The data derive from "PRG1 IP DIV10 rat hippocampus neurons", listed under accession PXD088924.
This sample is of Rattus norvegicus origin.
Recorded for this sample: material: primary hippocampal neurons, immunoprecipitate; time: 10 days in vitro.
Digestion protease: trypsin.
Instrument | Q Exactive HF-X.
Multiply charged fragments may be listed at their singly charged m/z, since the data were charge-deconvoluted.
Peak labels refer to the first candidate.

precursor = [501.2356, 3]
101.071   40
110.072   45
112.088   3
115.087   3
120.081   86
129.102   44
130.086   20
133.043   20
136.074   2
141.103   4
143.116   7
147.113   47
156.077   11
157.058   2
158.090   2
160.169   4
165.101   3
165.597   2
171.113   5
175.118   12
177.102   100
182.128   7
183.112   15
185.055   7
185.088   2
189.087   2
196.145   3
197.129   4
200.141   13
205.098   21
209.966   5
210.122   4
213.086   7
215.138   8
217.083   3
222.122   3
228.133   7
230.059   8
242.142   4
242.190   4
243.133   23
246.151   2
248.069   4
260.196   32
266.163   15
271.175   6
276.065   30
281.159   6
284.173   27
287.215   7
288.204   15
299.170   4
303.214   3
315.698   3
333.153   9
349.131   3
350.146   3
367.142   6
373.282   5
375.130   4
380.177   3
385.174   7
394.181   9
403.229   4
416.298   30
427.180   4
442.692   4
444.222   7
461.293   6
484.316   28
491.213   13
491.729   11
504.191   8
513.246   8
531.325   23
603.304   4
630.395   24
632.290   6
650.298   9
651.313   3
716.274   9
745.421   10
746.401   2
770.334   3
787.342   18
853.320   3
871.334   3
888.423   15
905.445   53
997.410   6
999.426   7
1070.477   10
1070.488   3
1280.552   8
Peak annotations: 101.071 [imm. Q], 110.072 [imm. H], 120.081 [imm. F], 129.102 [y1-H2O+], 130.086 [y1-NH3+], 147.113 [y1+], 177.102 [a2+], 205.098 [b2+], 266.163 [y2-H2O+], 284.173 [y2+], 299.170 [int. QVA], 333.153 [b3+], 350.146 [int. PDH], 385.174 [y6-H2O++], 394.181 [y6++], 442.692 [y7-H2O++], 491.213 [y8-H2O++], 504.191 [int. DHHN], 513.246 [y4+], 632.290 [y5-H2O+], 650.298 [y5+], 716.274 [int. PDHHND], 770.334 [y6-NH3+], 999.426 [y8+], 1070.477 [y9+], 1280.552 [y11-NH3+]
Top hit: GFQVAPDHHNDHK - very high
Formula: C65H92N22O20 | Calculated mass: 1500.6858 Da | Precursor error: -0.6 ppm | Explained intensity: 48% | Protein match: Cytoplasmic aconitate hydratase (Aco1, Q63270) | Organism: Rattus norvegicus | Neutral mass: 1500.685 Da | Residues the ladder does not order: G1-F2, P6-D7, N10-D11